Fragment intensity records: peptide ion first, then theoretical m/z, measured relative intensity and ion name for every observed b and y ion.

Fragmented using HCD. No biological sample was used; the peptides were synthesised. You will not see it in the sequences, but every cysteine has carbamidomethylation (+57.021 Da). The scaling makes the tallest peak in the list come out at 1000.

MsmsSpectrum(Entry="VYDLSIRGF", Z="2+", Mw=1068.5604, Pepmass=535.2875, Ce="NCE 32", peak_list=[(166.09, 90, "y1"), (263.14, 110, "b2"), (378.17, 170, "b3"), (379.21, 40, "y3"), (492.29, 80, "y4"), (579.32, 340, "y5"), (692.41, 340, "y6"), (807.44, 1000, "y7"), (970.50, 280, "y8")])

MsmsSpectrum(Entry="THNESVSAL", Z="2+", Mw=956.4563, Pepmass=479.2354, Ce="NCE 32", peak_list=[(132.10, 1000, "y1"), (203.14, 570, "y2"), (239.11, 510, "b2"), (285.12, 60, "b5++"), (290.17, 80, "y3"), (353.16, 170, "b3"), (378.17, 80, "b7++"), (482.20, 350, "b4"), (569.23, 500, "b5"), (668.30, 150, "b6"), (755.33, 240, "b7")])

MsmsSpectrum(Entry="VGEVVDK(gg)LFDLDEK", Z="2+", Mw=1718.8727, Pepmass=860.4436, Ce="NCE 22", peak_list=[(147.11, 150, "y1"), (157.10, 50, "b2"), (276.16, 500, "y2"), (286.14, 460, "b3"), (385.21, 640, "b4"), (391.18, 370, "y3"), (484.28, 440, "b5"), (504.27, 400, "y4"), (599.30, 320, "b6"), (618.81, 50, "y9++"), (619.29, 590, "y5"), (668.34, 150, "y10++"), (717.88, 440, "y11++"), (766.36, 700, "y6"), (782.40, 340, "y12++"), (787.39, 60, "b13++"), (810.91, 380, "y13++"), (841.44, 410, "b7"), (879.45, 480, "y7"), (954.53, 510, "b8"), (1101.59, 450, "b9"), (1121.58, 470, "y8"), (1216.62, 370, "b10"), (1236.61, 1000, "y9"), (1329.70, 260, "b11"), (1335.68, 700, "y10"), (1434.75, 80, "y11"), (1444.73, 420, "b12"), (1573.77, 130, "b13")])

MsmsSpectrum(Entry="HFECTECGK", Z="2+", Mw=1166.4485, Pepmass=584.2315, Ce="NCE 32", peak_list=[(147.11, 130, "y1"), (204.13, 290, "y2"), (285.13, 890, "b2"), (364.16, 600, "y3"), (414.18, 120, "b3"), (493.21, 130, "y4"), (515.70, 30, "y8++"), (574.21, 80, "b4"), (594.26, 160, "y5"), (675.26, 90, "b5"), (754.29, 360, "y6"), (804.30, 230, "b6"), (883.33, 920, "y7"), (964.33, 90, "b7"), (1021.35, 70, "b8"), (1030.40, 1000, "y8")])

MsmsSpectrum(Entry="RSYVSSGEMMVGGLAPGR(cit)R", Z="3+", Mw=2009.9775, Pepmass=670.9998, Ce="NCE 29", peak_list=[(175.12, 60, "y1"), (243.64, 110, "y4++"), (244.14, 10, "b2"), (279.16, 40, "y5++"), (389.23, 20, "y3"), (407.20, 10, "b3"), (433.70, 70, "b8++"), (486.28, 790, "y4"), (499.22, 160, "b9++"), (506.27, 90, "b4"), (557.32, 450, "y5"), (564.74, 130, "b10++"), (593.30, 30, "b5"), (642.79, 60, "b12++"), (670.40, 110, "y6"), (680.34, 20, "b6"), (727.42, 270, "y7"), (737.36, 20, "b7"), (784.44, 1000, "y8"), (866.40, 470, "b8"), (883.51, 240, "y9"), (997.44, 660, "b9"), (1014.55, 40, "y10"), (1128.48, 580, "b10"), (1227.55, 60, "b11"), (1284.57, 20, "b12"), (1341.59, 150, "b13"), (1454.68, 10, "b14"), (1525.71, 10, "b15")])

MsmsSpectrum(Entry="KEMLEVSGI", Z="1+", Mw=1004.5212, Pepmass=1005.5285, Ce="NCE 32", peak_list=[(189.12, 40, "y2"), (258.14, 400, "b2"), (276.16, 140, "y3"), (375.22, 80, "y4"), (389.19, 340, "b3"), (502.27, 480, "b4"), (631.31, 1000, "b5"), (730.38, 1000, "b6"), (817.41, 410, "b7"), (874.43, 160, "b8")])